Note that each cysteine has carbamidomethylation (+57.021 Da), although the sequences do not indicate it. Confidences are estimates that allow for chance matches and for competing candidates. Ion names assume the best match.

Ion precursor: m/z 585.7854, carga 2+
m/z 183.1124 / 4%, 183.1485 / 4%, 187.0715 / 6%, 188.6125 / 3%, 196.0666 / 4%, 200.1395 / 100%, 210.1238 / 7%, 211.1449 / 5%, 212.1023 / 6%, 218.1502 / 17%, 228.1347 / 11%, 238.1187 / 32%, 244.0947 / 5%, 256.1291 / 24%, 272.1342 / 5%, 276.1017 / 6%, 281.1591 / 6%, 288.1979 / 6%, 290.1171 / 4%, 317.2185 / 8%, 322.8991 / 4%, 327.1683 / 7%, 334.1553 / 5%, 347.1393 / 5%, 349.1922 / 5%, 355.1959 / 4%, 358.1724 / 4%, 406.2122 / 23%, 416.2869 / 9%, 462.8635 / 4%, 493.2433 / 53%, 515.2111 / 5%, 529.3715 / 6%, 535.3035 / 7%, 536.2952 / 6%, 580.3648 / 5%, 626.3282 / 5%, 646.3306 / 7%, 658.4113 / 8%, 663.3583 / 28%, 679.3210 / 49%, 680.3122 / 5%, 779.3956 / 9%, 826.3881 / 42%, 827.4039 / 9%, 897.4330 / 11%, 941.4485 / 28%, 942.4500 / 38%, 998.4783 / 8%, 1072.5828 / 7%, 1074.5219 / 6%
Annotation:
  218.1502 y2 +AK
  349.1922 y3 +M
  406.2122 y4 +G
  493.2433 y5 +S
  679.3210 y6 +W
  826.3881 y7 +F
  897.4330 y8 +A
  998.4783 y9 +T
  200.1395 y2-H2O
  238.1187 y5-H2O^2
  256.1291 b3-H2O
  327.1683 b4-H2O
  276.1017 internal SGM
  334.1553 internal FW
  347.1393 internal SGMA
Suggested sequence: ATTAFWSGMAK
Confidence: firm, 99%
PTMs: none
Chemical formula: C53H79N13O15S
Theoretical neutral mass: 1169.5539 Da
Mass error: +2.0 ppm
Explained intensity: 57%
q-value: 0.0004
Measured neutral mass: 1169.556 Da

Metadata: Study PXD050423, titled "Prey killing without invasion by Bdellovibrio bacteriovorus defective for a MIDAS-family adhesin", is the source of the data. Experimental condition: organism: Escherichia coli prey with Bdellovibrio bacteriovorus predator; strain: B. bacteriovorus HD100 Δbd0875 on E. coli S17-1; material: empty bdelloplasts enriched by Percoll gradient; genotype: predator deletion of bd0875 (MIDAS adhesin). Protease used: trypsin. Fragment spectra were generated by HCD and measured on Q Exactive.